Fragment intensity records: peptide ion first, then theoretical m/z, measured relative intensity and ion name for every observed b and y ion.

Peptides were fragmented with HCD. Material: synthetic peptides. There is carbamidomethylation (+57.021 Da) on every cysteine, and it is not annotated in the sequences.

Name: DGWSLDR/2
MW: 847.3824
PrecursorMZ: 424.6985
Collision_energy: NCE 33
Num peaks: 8
173.06 4 b2+
175.12 39 y1+
290.15 10 y2+
359.14 1 b3+
403.23 18 y3+
490.26 100 y4+
676.34 12 y5+
733.36 2 y6+

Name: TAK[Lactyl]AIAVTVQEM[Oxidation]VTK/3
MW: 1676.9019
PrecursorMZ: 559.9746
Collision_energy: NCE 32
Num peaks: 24
147.11 69 y1+
173.09 45 b2+
187.11 47 b3++
248.16 5 y2+
312.16 13 y5++
314.69 2 b6++
347.23 9 y3+
364.22 2 b7++
373.21 17 b3+
376.19 21 y6++
425.72 1 y7++
444.25 8 b4+
476.24 5 y8++
494.26 19 y4+
557.33 14 b5+
561.30 100 y10++
623.31 17 y5+
628.37 15 b6+
666.35 5 b12++
751.37 23 y6+
828.48 2 b8+
850.43 13 y7+
951.48 16 y8+
1050.55 1 y9+

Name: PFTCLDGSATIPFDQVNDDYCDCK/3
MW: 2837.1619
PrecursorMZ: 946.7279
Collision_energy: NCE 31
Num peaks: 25
147.11 68 y1+
245.13 66 b2+
307.14 79 y2+
346.18 15 b3+
422.17 18 y3+
488.16 1 y7++
506.21 38 b4+
582.20 36 y4+
594.72 6 y9++
658.75 2 y10++
734.32 35 b6+
745.26 43 y5+
791.34 12 b7+
838.32 79 y13++
860.29 82 y6+
878.37 26 b8+
949.41 15 b9+
975.32 32 y7+
1050.46 18 b10+
1089.36 100 y8+
1163.54 24 b11+
1188.43 25 y9+
1316.49 2 y10+
1431.52 35 y11+
1675.64 37 y13+

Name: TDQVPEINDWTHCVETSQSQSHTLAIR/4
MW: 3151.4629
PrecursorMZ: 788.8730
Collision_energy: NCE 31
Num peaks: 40
175.12 36 y1+
217.08 20 b2+
288.20 9 y2+
345.14 100 b3+
355.72 2 y6++
359.24 7 y3+
444.21 35 b4+
472.32 11 y4+
506.78 2 y9++
570.81 4 y10++
573.37 12 y5+
614.33 6 y11++
664.85 8 y12++
710.43 9 y6+
729.37 2 y13++
752.69 1 y19+++
778.90 8 y14++
783.39 10 b7+
790.70 2 y20+++
797.46 11 y7+
828.40 3 y21+++
848.38 2 b14++
858.92 2 y15++
871.41 1 y22+++
903.76 65 y23+++
925.52 15 y8+
927.45 15 y16++
936.78 4 y24+++
977.97 8 y17++
979.47 1 y25+++
1012.55 8 y9+
1071.01 2 y18++
1140.61 2 y10+
1185.55 9 y20++
1227.64 10 y11+
1242.09 3 y21++
1306.61 2 y22++
1355.14 2 y23++
1404.67 1 y24++
1457.73 3 y13+

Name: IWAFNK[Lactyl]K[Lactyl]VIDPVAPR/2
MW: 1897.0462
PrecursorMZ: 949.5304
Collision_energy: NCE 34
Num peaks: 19
175.12 8 y1+
272.17 22 y2+
300.17 18 b2+
343.21 9 y3+
371.21 12 b3+
518.28 1 b4+
539.33 100 y5+
632.32 3 b5+
654.36 10 y6+
767.44 15 y7+
832.44 4 b6+
862.47 1 b14++
866.51 19 y8+
1032.55 3 b7+
1066.63 22 y9+
1266.74 10 y10+
1380.78 11 y11+
1527.85 7 y12+
1598.89 8 y13+

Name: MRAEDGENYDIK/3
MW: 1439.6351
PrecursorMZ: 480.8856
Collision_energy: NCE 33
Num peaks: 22
147.11 83 y1+
244.62 2 b4++
260.20 100 y2+
269.65 1 y4++
288.15 24 b2+
302.13 2 b5++
330.64 2 b6++
359.19 11 b3+
375.22 32 y3+
391.19 42 y6++
488.23 45 b4+
538.29 38 y4+
603.26 70 b5+
652.33 60 y5+
655.30 2 y11++
660.28 99 b6+
781.37 6 y6+
789.32 33 b7+
838.39 6 y7+
903.36 13 b8+
953.42 2 y8+
1181.45 4 b10+

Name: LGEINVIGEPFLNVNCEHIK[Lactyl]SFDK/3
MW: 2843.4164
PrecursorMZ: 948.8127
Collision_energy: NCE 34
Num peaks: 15
147.11 14 y1+
171.11 43 b2+
262.14 17 y2+
300.16 100 b3+
409.21 16 y3+
413.24 12 b4+
496.24 56 y4+
527.28 12 b5+
626.35 26 b6+
696.36 44 y5+
739.43 4 b7+
809.44 20 y6+
925.50 3 b9+
946.50 24 y7+
1075.54 11 y8+

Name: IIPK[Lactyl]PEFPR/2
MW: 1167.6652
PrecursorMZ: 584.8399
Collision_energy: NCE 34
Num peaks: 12
175.12 7 y1+
227.18 9 b2+
272.17 4 y2+
323.17 3 y5++
419.24 8 y3+
423.23 6 y6++
471.76 47 y7++
528.30 1 y8++
548.28 2 y4+
645.34 100 y5+
845.45 7 y6+
942.50 92 y7+

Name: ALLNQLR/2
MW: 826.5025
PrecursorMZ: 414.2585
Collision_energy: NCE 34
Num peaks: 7
175.12 26 y1+
185.13 23 b2+
288.20 8 y2+
416.26 14 y3+
530.30 62 y4+
643.39 100 y5+
756.47 6 y6+

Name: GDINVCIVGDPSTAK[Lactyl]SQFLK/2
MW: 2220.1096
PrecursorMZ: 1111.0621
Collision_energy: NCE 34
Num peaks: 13
147.11 27 y1+
260.20 9 y2+
286.14 25 b3+
400.18 26 b4+
407.27 9 y3+
499.25 21 b5+
535.32 9 y4+
622.36 40 y5+
822.47 14 y6+
1178.64 100 y10+
1350.69 22 y12+
1449.76 14 y13+
1562.84 9 y14+

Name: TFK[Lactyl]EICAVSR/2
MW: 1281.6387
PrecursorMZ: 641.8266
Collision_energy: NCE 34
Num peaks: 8
175.12 100 y1+
249.12 27 b2+
262.15 23 y2+
361.22 10 y3+
432.26 37 y4+
449.24 33 b3+
461.72 10 b7++
691.37 9 b5+

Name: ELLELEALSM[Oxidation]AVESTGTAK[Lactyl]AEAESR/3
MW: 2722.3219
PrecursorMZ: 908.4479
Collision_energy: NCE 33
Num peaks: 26
175.12 22 y1+
243.13 100 b2+
262.15 53 y2+
356.22 30 b3+
391.19 23 y3+
431.72 5 y7++
462.23 39 y4+
485.26 27 b4+
591.27 43 y5+
598.34 12 b5+
662.31 94 y6+
727.39 13 b6+
798.42 34 b7+
862.43 85 y7+
911.51 26 b8+
933.46 55 y8+
998.54 9 b9+
1034.51 39 y9+
1091.53 100 y10+
1145.58 5 b10+
1192.58 26 y11+
1216.61 17 b11+
1279.61 58 y12+
1408.66 52 y13+
1507.72 6 y14+
1578.76 7 y15+

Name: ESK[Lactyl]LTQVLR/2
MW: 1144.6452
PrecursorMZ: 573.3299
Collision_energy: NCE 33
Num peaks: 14
175.12 30 y1+
217.08 2 b2+
288.20 16 y2+
387.27 15 y3+
417.20 12 b3+
465.29 3 y7++
486.27 1 b8++
515.33 26 y4+
530.28 1 b4+
616.38 100 y5+
729.46 87 y6+
858.46 1 b7+
929.58 15 y7+
1016.61 2 y8+